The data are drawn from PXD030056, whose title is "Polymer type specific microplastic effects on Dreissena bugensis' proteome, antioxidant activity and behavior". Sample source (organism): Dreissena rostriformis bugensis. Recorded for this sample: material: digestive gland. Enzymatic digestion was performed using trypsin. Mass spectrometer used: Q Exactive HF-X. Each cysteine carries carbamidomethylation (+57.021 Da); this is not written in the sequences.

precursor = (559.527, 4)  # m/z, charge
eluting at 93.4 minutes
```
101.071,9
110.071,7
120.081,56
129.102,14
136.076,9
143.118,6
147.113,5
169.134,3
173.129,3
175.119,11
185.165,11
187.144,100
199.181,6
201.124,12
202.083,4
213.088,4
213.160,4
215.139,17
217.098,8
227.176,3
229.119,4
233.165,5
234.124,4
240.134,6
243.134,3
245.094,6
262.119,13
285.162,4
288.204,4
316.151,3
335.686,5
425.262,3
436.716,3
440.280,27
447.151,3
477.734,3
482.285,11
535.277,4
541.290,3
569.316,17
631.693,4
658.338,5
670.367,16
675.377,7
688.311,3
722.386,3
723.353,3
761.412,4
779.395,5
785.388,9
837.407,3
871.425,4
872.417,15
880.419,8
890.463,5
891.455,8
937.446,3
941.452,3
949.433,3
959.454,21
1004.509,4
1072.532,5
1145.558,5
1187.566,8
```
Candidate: TLFNSDIEKDISSDTSGHLR
Certainty: firm
Alternative assignments: none
Share of listed intensity explained: 68%
Bond coverage: 16 of 19
Protein: Annexin (DPMN_098065, A0A9D4R6A9)
Protein positions: 140-159
Peak assignments: 187.144 = a2, 120.081 = imm. F, 959.454 = y9, 215.139 = b2, 569.316 = y5, 670.367 = y6, 872.417 = y8, 262.119 = int(FN), 201.124 = int(IS), 482.285 = y4, 175.119 = y1, 785.388 = y7, 1187.566 = y11, 880.419 = y16(2+), 110.071 = imm. H, 658.338 = y12(2+), 1072.532 = y10, 335.686 = y6(2+), 779.395 = y14(2+), 1145.558 = b10-H2O, 285.162 = y5(2+), 288.204 = y2, 229.119 = int(DI), 202.083 = int(NS), 234.124 = int(FN-CO), 871.425 = y16-H2O(2+), 316.151 = int(SDI), 425.262 = y3, 937.446 = y17(2+), 436.716 = y8(2+), 173.129 = int(IS-CO), 243.134 = int(IE), 941.452 = y9-H2O